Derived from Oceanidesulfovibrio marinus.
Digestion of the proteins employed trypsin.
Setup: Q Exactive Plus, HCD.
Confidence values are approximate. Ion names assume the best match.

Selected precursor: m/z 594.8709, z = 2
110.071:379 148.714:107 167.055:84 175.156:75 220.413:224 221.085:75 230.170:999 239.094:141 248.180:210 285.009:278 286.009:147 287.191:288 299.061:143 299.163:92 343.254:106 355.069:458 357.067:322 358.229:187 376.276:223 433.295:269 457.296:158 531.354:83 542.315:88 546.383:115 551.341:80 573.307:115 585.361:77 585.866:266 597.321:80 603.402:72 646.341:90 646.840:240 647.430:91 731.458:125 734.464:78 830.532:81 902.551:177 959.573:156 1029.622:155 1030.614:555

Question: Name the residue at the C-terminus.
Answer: K, that is, lysine.

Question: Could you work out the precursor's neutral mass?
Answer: 1187.727 Da, obtained as 2 × (m/z − 1.00728).

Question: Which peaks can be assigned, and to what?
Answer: 230.170 is intact tag, 287.191 is b1, 433.295 is y2, 585.866 is p-H2O++, 376.276 is y1, 902.551 is y7, 546.383 is y3, 647.430 is y4, 542.315 is b4, 734.464 is y5

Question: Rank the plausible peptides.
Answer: (tmt)-GPASTLGK(tmt)
How sure: 0.99

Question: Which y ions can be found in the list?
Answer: y1, y2, y3, y4, y5 and y7.

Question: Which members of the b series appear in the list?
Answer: b1 and b4.